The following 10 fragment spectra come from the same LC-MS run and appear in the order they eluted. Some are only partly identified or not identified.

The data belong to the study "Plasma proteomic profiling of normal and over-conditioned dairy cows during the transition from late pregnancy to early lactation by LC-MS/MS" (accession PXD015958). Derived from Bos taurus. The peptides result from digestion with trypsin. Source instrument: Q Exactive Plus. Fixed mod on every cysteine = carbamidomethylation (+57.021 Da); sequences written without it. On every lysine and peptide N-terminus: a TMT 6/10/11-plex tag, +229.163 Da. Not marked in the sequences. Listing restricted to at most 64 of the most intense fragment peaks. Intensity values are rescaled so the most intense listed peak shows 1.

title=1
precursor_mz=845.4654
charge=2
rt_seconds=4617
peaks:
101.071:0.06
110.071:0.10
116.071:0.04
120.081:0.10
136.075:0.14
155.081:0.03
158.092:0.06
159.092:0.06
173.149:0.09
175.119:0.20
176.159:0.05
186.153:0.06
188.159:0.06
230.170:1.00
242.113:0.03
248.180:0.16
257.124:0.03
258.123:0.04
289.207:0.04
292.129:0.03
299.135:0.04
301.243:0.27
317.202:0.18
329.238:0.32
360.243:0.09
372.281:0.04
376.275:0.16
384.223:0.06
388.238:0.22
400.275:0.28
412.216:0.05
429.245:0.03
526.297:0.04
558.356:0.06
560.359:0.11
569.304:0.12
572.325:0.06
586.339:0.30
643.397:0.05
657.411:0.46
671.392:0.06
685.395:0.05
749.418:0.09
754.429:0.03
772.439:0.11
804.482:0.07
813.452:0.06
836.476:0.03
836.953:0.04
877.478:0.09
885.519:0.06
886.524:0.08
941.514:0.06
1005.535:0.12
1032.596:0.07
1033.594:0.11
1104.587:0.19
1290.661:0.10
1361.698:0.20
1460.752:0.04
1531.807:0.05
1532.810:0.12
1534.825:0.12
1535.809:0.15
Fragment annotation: nothing assigned
Sequences that fit: unassigned
Measured neutral mass: 1688.916 Da

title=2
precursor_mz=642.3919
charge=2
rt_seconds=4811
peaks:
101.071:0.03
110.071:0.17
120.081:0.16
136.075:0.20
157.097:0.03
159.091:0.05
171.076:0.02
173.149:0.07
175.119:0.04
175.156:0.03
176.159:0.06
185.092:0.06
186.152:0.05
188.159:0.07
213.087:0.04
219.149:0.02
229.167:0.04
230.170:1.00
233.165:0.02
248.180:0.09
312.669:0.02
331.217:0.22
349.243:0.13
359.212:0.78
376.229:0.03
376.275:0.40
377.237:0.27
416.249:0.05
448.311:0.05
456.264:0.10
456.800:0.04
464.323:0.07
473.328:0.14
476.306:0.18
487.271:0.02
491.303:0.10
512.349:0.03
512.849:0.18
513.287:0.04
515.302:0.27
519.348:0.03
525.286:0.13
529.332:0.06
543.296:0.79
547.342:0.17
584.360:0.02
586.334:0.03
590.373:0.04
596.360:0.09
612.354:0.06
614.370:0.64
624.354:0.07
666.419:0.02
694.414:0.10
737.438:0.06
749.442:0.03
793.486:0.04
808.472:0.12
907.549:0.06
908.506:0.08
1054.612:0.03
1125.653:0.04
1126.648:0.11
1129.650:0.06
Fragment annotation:
376.275: y1
491.303: y2
590.373: y3
737.438: y4
808.472: y5
907.549: y6
377.237: b1
476.306: b2
547.342: b3
694.414: b4
793.486: b5
908.506: b6
529.332: b3-H2O
349.243: a1
448.311: a2
519.348: a3
666.419: a4
120.081: immonium F
230.170: whole tag
Sequences that fit:
- FVAFVDK	0.99
Share of listed intensity explained: 37% | Measured neutral mass: 1282.769 Da | Cleavage: one end was not made by the enzyme

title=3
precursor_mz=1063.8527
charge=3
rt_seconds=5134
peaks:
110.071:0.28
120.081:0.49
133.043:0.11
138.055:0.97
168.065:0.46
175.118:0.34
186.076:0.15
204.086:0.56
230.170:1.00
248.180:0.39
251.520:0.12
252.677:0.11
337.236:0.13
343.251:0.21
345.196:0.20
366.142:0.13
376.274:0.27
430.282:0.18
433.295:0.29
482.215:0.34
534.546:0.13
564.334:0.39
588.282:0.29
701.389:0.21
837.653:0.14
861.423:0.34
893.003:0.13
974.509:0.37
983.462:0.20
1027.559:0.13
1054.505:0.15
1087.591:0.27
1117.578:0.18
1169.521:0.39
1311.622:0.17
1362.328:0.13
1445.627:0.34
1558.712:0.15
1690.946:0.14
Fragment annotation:
376.274: y1
433.295: y2
564.334: y3
701.389: y4
861.423: y5
974.509: y6
1087.591: y7
343.251: b1
430.282: b2
983.462: b6
1169.521: b8
1445.627: b10
1558.712: b11
110.071: immonium H
120.081: immonium F
133.043: immonium C(cam)
230.170: whole tag
Sequences that fit:
- LSYTCEEGFEISENNVIICHMGK at M+1	0.85
- LSYTCEEGFEISEN[Deamidated]NVIICHMGK	0.10
- LSYTCEEGFEISENN[Deamidated]VIICHMGK	0.05
A deamidated peptide is hard to tell from a heavier isotope of the unmodified one.
Share of listed intensity explained: 50% | Measured neutral mass: 3188.536 Da (M+1 peak)

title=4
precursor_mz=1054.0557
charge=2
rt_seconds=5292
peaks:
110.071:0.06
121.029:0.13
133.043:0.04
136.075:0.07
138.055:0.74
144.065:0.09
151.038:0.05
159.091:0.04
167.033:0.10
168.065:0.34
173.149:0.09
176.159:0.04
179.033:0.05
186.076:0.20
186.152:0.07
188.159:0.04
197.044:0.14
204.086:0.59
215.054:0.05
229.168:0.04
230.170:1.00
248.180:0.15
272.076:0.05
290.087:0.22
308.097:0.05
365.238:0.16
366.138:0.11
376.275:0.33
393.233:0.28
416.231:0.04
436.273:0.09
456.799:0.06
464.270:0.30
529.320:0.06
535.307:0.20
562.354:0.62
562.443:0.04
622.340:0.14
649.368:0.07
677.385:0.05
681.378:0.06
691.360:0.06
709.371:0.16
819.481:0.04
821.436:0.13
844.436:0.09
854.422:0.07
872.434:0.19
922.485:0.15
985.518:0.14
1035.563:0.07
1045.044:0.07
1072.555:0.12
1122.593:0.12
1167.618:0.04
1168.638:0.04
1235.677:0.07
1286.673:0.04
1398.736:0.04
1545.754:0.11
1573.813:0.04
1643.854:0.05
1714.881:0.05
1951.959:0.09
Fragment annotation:
376.275: y1
562.354: y2
677.385: y3
821.436: y5
922.485: y6
1035.563: y7
1122.593: y8
1235.677: y9
1398.736: y10
1643.854: y13
1714.881: y14
393.233: b1
464.270: b2
535.307: b3
622.340: b4
709.371: b5
872.434: b6
985.518: b7
1072.555: b8
1286.673: b10
1545.754: b13
691.360: b5-H2O
854.422: b6-H2O
1167.618: b9-H2O
365.238: a1
436.273: a2
681.378: a5
844.436: a6
1045.044: prec-H2O++
136.075: immonium Y
159.091: immonium W
230.170: whole tag
Sequences that fit:
- YAASSYLSLTGSDWK	0.75
- another sequence or form	0.25
Measured neutral mass: 2106.097 Da

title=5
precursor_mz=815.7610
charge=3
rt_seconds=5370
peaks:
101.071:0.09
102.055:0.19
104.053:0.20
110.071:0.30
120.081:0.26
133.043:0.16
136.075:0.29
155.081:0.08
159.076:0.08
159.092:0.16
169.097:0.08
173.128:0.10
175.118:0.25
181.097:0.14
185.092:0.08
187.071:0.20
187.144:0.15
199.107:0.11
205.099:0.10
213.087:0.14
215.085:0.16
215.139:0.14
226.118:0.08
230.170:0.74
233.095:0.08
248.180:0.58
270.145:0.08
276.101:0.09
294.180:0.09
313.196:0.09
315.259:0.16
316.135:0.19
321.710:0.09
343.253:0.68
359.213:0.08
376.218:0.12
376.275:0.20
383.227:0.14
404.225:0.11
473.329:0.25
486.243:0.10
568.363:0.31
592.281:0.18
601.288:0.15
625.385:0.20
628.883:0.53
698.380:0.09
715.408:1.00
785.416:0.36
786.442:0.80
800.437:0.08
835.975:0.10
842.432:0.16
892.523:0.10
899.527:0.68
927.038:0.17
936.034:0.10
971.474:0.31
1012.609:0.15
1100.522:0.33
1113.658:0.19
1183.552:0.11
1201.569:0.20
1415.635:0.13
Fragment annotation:
175.118: y1
404.225: y4
715.408: y7
786.442: y8
899.527: y9
1012.609: y10
1113.658: y11
343.253: b1
568.363: b3
625.385: b4
785.416: b5
842.432: b6
971.474: b7
1100.522: b8
1201.569: b9
698.380: y7-NH3
1183.552: b9-H2O
1415.635: b11-H2O
315.259: a1
159.076: AS internal
169.097: AP internal
181.097: PT-H2O internal
187.071: GE internal
187.144: TL-CO internal
199.107: PT internal
205.099: TM-CO internal
215.085: TM-H2O internal
215.139: TL internal
226.118: PQ internal
233.095: TM internal
270.145: APT internal
383.227: LAPT internal
101.071: immonium Q
102.055: immonium E
104.053: immonium M
133.043: immonium C(cam)
230.170: whole tag
Sequences that fit:
- LPQGCGEQ[Deamidated]TMTLLAPTLAASR	0.99
Share of listed intensity explained: 66% | Measured neutral mass: 2444.261 Da

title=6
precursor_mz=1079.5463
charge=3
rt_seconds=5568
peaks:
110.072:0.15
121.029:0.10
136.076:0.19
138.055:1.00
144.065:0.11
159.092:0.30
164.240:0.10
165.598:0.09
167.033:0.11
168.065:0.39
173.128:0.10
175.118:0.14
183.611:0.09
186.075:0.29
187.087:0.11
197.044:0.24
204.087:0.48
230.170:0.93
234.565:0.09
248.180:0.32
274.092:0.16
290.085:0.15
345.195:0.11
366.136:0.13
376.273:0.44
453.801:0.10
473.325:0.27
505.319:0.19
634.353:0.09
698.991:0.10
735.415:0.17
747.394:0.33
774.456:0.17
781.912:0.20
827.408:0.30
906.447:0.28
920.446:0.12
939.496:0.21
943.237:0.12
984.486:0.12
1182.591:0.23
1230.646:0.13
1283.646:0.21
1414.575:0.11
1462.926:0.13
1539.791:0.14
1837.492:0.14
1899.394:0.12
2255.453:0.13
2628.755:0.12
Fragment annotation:
376.273: y1
505.319: y2
634.353: y3
735.415: y4
939.496: y6
1182.591: y8
1283.646: y9
345.195: b1
747.394: b9++
827.408: b10++
920.446: b11++
136.076: immonium Y
159.092: immonium W
230.170: whole tag
Sequences that fit:
- DDTKPVYTDCWITGWGFTEEK at M+1	0.99
Share of listed intensity explained: 36% | Measured neutral mass: 3235.617 Da (M+1 peak)

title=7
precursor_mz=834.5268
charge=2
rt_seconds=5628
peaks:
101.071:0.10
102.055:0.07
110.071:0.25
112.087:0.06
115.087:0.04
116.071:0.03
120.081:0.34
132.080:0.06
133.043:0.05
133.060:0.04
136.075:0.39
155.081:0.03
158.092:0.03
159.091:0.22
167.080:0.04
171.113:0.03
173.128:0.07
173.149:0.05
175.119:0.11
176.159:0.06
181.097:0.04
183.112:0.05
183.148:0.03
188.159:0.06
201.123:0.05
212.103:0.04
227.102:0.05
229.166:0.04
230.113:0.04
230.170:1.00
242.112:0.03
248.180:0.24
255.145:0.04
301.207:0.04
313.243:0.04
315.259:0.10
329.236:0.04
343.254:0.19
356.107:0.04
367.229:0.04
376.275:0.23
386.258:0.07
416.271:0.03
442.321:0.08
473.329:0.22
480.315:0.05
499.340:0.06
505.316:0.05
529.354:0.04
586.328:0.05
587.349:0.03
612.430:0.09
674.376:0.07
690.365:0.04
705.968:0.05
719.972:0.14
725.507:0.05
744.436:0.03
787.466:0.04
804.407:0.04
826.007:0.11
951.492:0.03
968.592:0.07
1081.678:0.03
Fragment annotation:
133.060: y1
230.113: y2
343.254: b1
442.321: b2
499.340: b3
612.430: b4
725.507: b5
968.592: b7
1081.678: b8
719.972: b9++
212.103: y2-H2O
315.259: a1
826.007: prec-NH3++
101.071: immonium Q
230.170: whole tag
Sequences that fit:
- IVGLIQDLKPN	0.99
Share of listed intensity explained: 35% | Measured neutral mass: 1667.039 Da | Cleavage: one end was not made by the enzyme

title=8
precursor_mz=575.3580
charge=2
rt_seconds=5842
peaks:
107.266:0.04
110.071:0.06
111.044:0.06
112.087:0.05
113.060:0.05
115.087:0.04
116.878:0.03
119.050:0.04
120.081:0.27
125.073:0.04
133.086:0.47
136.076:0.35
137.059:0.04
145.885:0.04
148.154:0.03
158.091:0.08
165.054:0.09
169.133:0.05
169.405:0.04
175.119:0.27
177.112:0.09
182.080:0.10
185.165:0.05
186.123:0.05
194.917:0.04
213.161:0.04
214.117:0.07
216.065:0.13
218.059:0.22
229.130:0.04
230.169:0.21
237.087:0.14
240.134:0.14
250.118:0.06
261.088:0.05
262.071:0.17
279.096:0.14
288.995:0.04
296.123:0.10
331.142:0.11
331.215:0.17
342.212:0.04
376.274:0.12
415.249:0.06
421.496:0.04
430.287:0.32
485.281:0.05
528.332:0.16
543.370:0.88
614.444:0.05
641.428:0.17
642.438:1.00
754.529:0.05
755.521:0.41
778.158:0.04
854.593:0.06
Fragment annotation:
182.080: y1
296.123: y2
331.215: b1
430.287: b2
543.370: b3
642.438: b4
755.521: b5
854.593: b6
279.096: y2-NH3
614.444: a4
185.165: VL-CO internal
186.123: VN-CO internal
213.161: VL internal
214.117: VN internal
136.076: immonium Y
230.169: whole tag
Sequences that fit:
- TVLVLVNY	0.99
Share of listed intensity explained: 52% | Measured neutral mass: 1148.701 Da | Cleavage: one end was not made by the enzyme

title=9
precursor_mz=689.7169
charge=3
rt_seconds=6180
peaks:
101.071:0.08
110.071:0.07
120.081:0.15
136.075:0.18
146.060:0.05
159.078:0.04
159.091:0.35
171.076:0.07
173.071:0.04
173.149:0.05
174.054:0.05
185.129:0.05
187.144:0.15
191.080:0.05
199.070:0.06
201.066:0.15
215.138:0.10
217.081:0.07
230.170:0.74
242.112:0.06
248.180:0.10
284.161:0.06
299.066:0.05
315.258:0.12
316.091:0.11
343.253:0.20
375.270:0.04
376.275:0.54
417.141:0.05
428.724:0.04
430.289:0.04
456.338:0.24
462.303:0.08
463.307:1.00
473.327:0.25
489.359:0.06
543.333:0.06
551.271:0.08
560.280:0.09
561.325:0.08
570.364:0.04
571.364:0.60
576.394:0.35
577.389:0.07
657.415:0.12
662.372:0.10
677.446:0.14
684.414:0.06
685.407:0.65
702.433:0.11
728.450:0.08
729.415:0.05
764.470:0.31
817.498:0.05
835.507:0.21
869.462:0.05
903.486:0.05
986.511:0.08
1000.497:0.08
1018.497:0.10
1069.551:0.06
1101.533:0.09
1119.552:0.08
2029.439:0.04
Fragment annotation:
376.275: y1
463.307: y2
576.394: y3
764.470: y5
835.507: y6
343.253: b1
456.338: b2
571.364: b3
685.407: b4
1018.497: b6
1119.552: b7
817.498: y6-H2O
1000.497: b6-H2O
1101.533: b7-H2O
315.258: a1
657.415: a4
159.078: AS internal
185.129: LA internal
187.144: TL-CO internal
199.070: DT-H2O internal
215.138: TL internal
217.081: DT internal
159.091: immonium W
230.170: whole tag
Sequences that fit:
- LLDNW[Dioxidation]DTLASTLSK	0.90
Share of listed intensity explained: 67% | Measured neutral mass: 2066.129 Da

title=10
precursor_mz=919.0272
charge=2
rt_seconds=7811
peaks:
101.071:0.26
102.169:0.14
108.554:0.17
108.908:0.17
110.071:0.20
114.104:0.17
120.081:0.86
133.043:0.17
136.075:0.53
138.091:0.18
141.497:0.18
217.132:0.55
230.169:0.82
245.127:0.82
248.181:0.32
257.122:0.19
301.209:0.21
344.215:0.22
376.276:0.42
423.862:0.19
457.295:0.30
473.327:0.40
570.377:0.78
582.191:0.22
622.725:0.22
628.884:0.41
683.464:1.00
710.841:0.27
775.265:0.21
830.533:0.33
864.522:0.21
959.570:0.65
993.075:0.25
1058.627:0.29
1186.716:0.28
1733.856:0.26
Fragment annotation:
344.215: b1
457.295: b2
570.377: b3
683.464: b4
830.533: b5
959.570: b6
1058.627: b7
1186.716: b8
101.071: immonium Q
120.081: immonium F
230.169: whole tag
Sequences that fit:
- NLLLFEVQQPFLF	0.99
Share of listed intensity explained: 45% | Measured neutral mass: 1836.040 Da | Cleavage: one end was not made by the enzyme